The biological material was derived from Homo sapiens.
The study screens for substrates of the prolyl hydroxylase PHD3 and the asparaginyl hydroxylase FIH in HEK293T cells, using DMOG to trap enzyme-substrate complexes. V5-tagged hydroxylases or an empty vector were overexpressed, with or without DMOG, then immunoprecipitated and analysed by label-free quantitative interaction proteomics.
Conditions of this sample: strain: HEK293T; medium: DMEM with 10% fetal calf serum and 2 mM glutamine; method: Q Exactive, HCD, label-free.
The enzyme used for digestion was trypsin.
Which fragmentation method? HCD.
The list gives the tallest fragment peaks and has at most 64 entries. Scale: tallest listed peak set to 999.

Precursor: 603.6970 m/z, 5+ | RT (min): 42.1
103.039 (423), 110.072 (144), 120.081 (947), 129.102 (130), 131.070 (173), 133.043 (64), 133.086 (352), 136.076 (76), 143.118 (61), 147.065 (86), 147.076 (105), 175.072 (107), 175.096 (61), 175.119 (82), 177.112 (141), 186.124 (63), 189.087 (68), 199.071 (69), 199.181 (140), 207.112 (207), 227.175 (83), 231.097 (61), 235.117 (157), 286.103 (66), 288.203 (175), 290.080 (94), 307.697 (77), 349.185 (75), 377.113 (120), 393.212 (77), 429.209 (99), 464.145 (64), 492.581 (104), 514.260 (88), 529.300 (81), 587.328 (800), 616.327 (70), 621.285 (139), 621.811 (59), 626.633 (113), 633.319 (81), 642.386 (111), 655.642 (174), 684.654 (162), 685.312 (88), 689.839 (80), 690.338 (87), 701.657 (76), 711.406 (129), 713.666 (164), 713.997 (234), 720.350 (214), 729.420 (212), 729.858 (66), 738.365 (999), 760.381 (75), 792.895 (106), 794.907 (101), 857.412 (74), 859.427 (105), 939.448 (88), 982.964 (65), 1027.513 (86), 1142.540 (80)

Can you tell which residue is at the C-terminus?
Residue: arginine (R).

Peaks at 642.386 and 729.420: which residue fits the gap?
The observed gap, 87.034, agrees with the residue mass of serine (S), 87.032.

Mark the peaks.
175.119: y1; 288.203: y2; 633.319: y5; 720.350: y6; 857.412: y7; 429.209: y7 2+; 1027.513: y9; 514.260: y9 2+; 1142.540: y10; 689.839: y12 2+; 738.365: y13 2+; 492.581: y13 3+; 794.907: y14 2+; 859.427: y15 2+; 939.448: y16 2+; 626.633: y16 3+; 982.964: y17 2+; 655.642: y17 3+; 684.654: y18 3+; 713.666: y19 3+; 529.300: b5; 642.386: b6; 729.420: b7; 729.858: y13-NH3 2+; 711.406: b7-H2O; 143.118: a2; 147.076: internal SS-CO; 175.072: internal SS; 186.124: internal GK; 231.097: internal TE; 235.117: internal PH; 290.080: internal C[+57.0215]E; 377.113: internal SC[+57.0215]E; 464.145: internal SSC[+57.0215]E; 110.072: imm. H; 120.081: imm. F; 133.043: imm. C(cam); 690.338: y12 2+ iso1; 713.997: y19 3+ iso1

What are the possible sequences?
1. LGKTELSFSSSC[+57.0215]EIPHVDGLHSSEELR (prob. 99%)

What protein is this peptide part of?
Histone-lysine N-methyltransferase SETD2 (SETD2, Q9BYW2), residues 1230 to 1256.

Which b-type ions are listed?
b5, b6 and b7.

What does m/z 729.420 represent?
m/z 729.420 is due to b7, that is, the first 7 residues (LGKTELS), charge 1+.